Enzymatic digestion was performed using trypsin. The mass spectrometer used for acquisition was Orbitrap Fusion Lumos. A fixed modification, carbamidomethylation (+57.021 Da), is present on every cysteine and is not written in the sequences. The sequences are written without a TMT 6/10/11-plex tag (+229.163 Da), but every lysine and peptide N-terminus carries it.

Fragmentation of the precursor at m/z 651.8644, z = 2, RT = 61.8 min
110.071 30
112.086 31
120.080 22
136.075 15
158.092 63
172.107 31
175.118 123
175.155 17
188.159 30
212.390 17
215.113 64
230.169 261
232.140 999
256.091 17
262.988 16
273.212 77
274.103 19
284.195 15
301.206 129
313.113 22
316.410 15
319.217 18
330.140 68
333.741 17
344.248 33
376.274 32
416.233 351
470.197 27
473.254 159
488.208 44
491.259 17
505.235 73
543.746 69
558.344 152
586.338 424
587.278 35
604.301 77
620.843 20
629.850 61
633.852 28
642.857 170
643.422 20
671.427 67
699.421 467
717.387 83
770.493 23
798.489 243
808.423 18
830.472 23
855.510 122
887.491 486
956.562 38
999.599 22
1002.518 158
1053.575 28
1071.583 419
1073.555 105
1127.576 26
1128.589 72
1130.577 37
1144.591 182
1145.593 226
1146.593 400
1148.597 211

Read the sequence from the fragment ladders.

Since the precursor at m/z 651.8644 has charge 2+, its neutral mass is 1301.714 Da.

y series, read from the C-terminus, beginning at water plus a proton (19.018):
y1 175.118: +156.100 = R
y2 232.140: +57.022 = G
y(n) 505.235: +273.095 = a gap (could be C(+57.02) + L/I, or S + W, in either order)
y(n) 604.301: +99.066 = V
y(n) 717.387: +113.086 = L/I
y(n) 830.472: +113.085 = L/I
y(n) 887.491: +57.019 = G
y(n) 1002.518: +115.027 = D
From the final y ion to the whole peptide (MH+): 300.20 = A with the terminal +229.16

b fragments, read from the N-terminus, starting with one proton (1.007):
b1 301.206: +300.199 = A with the terminal +229.16
b2 416.233: +115.027 = D
b3 473.254: +57.021 = G
b4 586.338: +113.084 = L/I
b5 699.421: +113.083 = L/I
b6 798.489: +99.068 = V
b7 855.510: +57.021 = G
b8 956.562: +101.052 = T
b9 1071.583: +115.021 = D
MH+ minus water minus the last b ion: 213.13 = a gap (could be G + R, or N + V, in either order)

Match = ADGILVGTDGR, mass (calc.) = 1301.714 Da. These steps cannot tell L from I.

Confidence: 99%
Annotated peaks: 175.118: y_1 | 232.140: y_2 | 505.235: y_5 | 604.301: y_6 | 717.387: y_7 | 830.472: y_8 | 887.491: y_9 | 1002.518: y_10 | 301.206: b_1 | 416.233: b_2 | 473.254: b_3 | 586.338: b_4 | 699.421: b_5 | 798.489: b_6 | 855.510: b_7 | 956.562: b_8 | 1071.583: b_9 | 158.092: y_1-NH3 | 215.113: y_2-NH3 | 330.140: y_3-NH3 | 488.208: y_5-NH3 | 587.278: y_6-NH3 | 1053.575: b_9-H2O | 273.212: a_1 | 558.344: a_4 | 671.427: a_5 | 770.493: a_6 | 642.857: prec-H2O^2 | 256.091: int GTD-H2O | 274.103: int GTD | 284.195: int GIL | 112.086: immonium R-NH3 | 230.169: cleaved tag